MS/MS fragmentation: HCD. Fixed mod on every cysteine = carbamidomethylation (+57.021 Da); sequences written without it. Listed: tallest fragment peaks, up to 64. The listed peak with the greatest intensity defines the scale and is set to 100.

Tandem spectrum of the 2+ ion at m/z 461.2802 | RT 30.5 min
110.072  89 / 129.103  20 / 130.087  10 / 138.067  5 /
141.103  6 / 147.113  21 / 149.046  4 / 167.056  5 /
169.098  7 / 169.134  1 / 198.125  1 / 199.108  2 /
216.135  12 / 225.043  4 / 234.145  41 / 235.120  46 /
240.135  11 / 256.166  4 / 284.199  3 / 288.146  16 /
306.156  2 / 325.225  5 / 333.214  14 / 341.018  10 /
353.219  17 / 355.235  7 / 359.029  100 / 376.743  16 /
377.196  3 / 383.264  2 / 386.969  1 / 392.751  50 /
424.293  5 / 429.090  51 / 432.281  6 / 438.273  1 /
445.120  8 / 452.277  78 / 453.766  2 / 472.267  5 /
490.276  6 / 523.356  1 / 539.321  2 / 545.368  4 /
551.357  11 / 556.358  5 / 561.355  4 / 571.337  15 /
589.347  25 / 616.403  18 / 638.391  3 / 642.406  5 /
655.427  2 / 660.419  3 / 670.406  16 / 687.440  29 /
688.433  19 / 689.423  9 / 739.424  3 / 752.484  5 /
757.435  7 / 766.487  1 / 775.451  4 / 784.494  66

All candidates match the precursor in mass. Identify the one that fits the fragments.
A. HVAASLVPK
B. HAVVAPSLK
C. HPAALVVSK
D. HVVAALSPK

C - HPAALVVSK.

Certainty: 99%
Peak annotations:
y1 147.11
y2 234.15
y3 333.21
y4 432.28
y5 545.37
y6 616.40
y7 687.44
y8 784.49
y8++ 392.75
b2 235.12
b3 306.16
b4 377.20
b5 490.28
b6 589.35
b8 775.45
y1-H2O 129.10
y1-NH3 130.09
y2-H2O 216.14
y8-H2O 766.49
b3-H2O 288.15
b5-H2O 472.27
b6-H2O 571.34
b7-H2O 670.41
b8-H2O 757.44
a6 561.36
prec-H2O++ 452.28
int(PA-CO) 141.10
int(PA) 169.10
int(PAA) 240.14
int(AAL) 256.17
int(ALV) 284.20
int(PAAL) 353.22
int(AALV) 355.24
int(ALVV) 383.26
int(PAALVV) 551.36
imm(H) 110.07